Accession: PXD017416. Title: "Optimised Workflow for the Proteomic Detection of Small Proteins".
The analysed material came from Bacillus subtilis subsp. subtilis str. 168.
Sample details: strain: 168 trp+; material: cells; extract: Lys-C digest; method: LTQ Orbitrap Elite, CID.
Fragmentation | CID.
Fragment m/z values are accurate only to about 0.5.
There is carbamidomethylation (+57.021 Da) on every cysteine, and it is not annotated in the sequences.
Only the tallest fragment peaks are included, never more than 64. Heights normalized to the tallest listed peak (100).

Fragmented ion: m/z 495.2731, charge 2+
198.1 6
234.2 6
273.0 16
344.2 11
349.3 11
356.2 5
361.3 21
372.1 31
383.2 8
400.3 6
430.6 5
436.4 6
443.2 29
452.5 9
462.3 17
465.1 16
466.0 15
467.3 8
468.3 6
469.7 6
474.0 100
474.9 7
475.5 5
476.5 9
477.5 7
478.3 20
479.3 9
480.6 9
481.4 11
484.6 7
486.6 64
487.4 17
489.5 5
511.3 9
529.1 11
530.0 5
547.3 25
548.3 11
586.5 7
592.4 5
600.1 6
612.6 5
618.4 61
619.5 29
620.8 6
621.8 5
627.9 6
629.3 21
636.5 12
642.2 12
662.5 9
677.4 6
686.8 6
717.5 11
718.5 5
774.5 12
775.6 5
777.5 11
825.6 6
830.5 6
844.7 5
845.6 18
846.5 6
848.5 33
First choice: [Carbamyl]-TAGVAWTIK
Chance of being right: 0.90
Not ruled out: none close
Matched intensity: 41%
Bonds covered: 5 of 8
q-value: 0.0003
Precursor neutral mass: 988.532 Da
Explained peaks:
198.1 6 b2-H2O+
234.2 6 none
273.0 16 b3+
344.2 11 y3-NH3+ or a4+
349.3 11 none
356.2 5 none
361.3 21 y3+
372.1 31 b4+
383.2 8 none
400.3 6 none
430.6 5 none
436.4 6 none
443.2 29 b5+
452.5 9 none
462.3 17 none
465.1 16 none
466.0 15 none
467.3 8 none
468.3 6 none
469.7 6 none
474.0 100 none
474.9 7 none
475.5 5 none
476.5 9 none
477.5 7 none
478.3 20 none
479.3 9 none
480.6 9 none
481.4 11 none
484.6 7 none
486.6 64 precursor-H2O++
487.4 17 none
489.5 5 none
511.3 9 none
529.1 11 none
530.0 5 none
547.3 25 y4+
548.3 11 y4+ 13C
586.5 7 none
592.4 5 none
600.1 6 none
612.6 5 none
618.4 61 y5+
619.5 29 y5+ 13C
620.8 6 none
621.8 5 none
627.9 6 none
629.3 21 b6+
636.5 12 none
642.2 12 none
662.5 9 none
677.4 6 none
686.8 6 none
717.5 11 y6+
718.5 5 y6+ 13C
774.5 12 y7+
775.6 5 y7+ 13C
777.5 11 none
825.6 6 none
830.5 6 none
844.7 5 none
845.6 18 none
846.5 6 none
848.5 33 none